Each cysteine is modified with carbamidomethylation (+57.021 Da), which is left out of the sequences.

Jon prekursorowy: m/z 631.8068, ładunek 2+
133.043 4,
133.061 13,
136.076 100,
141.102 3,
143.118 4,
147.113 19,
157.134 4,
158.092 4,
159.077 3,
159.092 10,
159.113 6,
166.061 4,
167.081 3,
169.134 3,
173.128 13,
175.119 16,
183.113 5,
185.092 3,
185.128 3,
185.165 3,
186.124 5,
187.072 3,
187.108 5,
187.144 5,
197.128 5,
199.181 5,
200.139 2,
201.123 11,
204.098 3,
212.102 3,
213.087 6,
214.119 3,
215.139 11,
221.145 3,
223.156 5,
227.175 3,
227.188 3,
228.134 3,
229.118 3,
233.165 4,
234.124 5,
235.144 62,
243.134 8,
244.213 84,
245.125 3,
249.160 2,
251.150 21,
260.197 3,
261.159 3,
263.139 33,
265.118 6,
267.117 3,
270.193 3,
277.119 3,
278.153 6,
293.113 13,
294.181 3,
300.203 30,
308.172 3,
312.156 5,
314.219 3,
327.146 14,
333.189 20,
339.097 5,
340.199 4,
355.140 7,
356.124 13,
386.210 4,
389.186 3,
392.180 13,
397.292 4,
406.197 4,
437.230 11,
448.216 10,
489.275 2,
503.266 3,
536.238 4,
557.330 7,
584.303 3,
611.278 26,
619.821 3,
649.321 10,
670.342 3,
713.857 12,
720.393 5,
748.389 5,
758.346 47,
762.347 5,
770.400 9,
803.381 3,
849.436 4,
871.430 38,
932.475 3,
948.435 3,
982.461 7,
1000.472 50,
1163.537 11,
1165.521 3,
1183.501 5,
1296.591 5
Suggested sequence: VYELFYDASR
Assignment confidence: very strong, 99%
Modifications: none; Molecular formula: C59H83N13O18; Mass error: +0.9 ppm; Share of listed intensity explained: 49%; Bonds covered: 8 of 9; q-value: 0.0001; Order not fixed by the main ion series: A8-S9
Marked peaks:
  175.119 y1
  333.189 y3
  448.216 y4
  611.278 y5
  758.346 y6
  871.430 y7
  1000.472 y8
  1163.537 y9
  263.139 b2
  392.180 b3
  158.092 y1-NH3
  982.461 y8-H2O
  245.125 b2-H2O
  235.144 a2
  159.077 internal-AS
  187.072 internal-DA
  215.139 internal-EL-CO
  233.165 internal-LF-CO
  243.134 internal-EL
  261.159 internal-LF
  265.118 internal-YE-CO
  293.113 internal-YE
  406.197 internal-YEL
  136.076 immonium Y

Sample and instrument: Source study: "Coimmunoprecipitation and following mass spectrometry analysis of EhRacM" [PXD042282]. Sample: Entamoeba histolytica HM-1:IMSS. Recorded for this sample: strain: HM-1:IMSS; material: trophozoites; genotype: empty vector (pEhEx-HA mock); treatment: DSP crosslinking; medium: BIS medium; extract: anti-HA co-immunoprecipitation eluate. Proteolysis: trypsin. The experiment used Orbitrap Fusion Lumos as its mass spectrometer.